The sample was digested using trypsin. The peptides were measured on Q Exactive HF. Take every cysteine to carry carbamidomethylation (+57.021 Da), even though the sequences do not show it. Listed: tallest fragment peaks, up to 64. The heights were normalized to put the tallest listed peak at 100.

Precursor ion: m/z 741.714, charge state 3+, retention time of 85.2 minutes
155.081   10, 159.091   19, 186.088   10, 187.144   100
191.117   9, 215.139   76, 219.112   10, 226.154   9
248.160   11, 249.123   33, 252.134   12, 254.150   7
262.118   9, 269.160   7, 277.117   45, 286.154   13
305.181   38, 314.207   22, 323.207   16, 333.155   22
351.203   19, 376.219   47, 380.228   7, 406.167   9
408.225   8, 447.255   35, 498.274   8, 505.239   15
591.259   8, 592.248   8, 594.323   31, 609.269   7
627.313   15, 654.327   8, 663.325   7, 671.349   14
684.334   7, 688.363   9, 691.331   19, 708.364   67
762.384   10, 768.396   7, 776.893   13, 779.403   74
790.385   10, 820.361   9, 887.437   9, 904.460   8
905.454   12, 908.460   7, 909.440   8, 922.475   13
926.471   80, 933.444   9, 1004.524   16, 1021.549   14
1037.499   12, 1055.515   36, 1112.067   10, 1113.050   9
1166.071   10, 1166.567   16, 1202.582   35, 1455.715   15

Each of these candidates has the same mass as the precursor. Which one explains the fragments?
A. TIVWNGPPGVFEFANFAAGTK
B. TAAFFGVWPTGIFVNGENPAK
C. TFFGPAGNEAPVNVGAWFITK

Result: A, TIVWNGPPGVFEFANFAAGTK. b and y ions with a match: 18 for A, 0 for B and 2 for C.

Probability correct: 99%
Annotated peaks: y2 (248.160) | y3 (305.181) | y4 (376.219) | y5 (447.255) | y6 (594.323) | y7 (708.364) | y8 (779.403) | y9 (926.471) | y10 (1055.515) | y11 (1202.582) | y14 (1455.715) | y15++ (776.893) | b2 (215.139) | b3 (314.207) | b6 (671.349) | b7 (768.396) | b9 (922.475) | b10 (1021.549) | y8-NH3 (762.384) | y9-H2O (908.460) | y9-NH3 (909.440) | y10-H2O (1037.499) | b6-NH3 (654.327) | b9-H2O (904.460) | b9-NH3 (905.454) | b10-NH3 (1004.524) | a2 (187.144) | parent++ (1112.067) | GP internal (155.081) | AN internal (186.088) | FA-CO internal (191.117) | FA internal (219.112) | FE-CO internal (249.123) | GPP internal (252.134) | PGV internal (254.150) | NF internal (262.118) | FE internal (277.117) | VW internal (286.154) | FAN internal (333.155) | PPGV internal (351.203) | PPGVF internal (498.274) | PPGVFE internal (627.313) | W immonium (159.091)